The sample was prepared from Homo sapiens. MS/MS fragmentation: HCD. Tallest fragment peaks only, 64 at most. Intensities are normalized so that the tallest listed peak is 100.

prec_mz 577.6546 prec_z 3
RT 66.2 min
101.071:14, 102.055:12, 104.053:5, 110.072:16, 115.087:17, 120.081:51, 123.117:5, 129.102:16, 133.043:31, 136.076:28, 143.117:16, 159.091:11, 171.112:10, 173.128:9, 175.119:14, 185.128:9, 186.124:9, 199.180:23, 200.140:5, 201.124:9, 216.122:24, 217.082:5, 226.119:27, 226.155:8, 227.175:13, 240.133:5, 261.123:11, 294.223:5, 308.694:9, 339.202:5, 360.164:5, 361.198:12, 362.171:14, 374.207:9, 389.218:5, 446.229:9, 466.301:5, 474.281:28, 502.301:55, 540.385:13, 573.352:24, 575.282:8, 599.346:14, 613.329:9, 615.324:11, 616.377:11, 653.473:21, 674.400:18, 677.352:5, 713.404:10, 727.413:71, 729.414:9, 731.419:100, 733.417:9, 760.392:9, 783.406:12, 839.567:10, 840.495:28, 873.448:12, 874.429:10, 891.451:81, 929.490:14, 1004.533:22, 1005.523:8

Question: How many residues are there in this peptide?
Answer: 14 residues in total.

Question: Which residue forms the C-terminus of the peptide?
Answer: It is arginine (R).

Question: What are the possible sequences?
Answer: KPYLPQIC[Carbamidomethyl]GTVLWR
Probability: 99%

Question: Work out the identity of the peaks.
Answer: 731.42 = y6 | 891.45 = y7 | 727.41 = b6 | 502.30 = b4 | 133.04 = Imm-C(cam) | 474.28 = y3 | 840.50 = b7 | 136.08 = Imm-Y | 226.12 = int(PQ) | 573.35 = y4 | 1004.53 = y8 | 674.40 = y5 | 101.07 = Imm-Q | 175.12 = y1 | 361.20 = y2 | 261.12 = int(PY) | 615.32 = y10++ | 159.09 = Imm-W | 713.40 = y6-H2O | 874.43 = y7-NH3 | 201.12 = int(TV) | 374.21 = int(PYL) | 446.23 = y7++ | 173.13 = int(TV-CO) | 226.16 = b2 | 389.22 = b3 | 339.20 = int(LPQ)

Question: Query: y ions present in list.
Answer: y1, y2, y3, y4, y5, y6, y7, y8 and y10.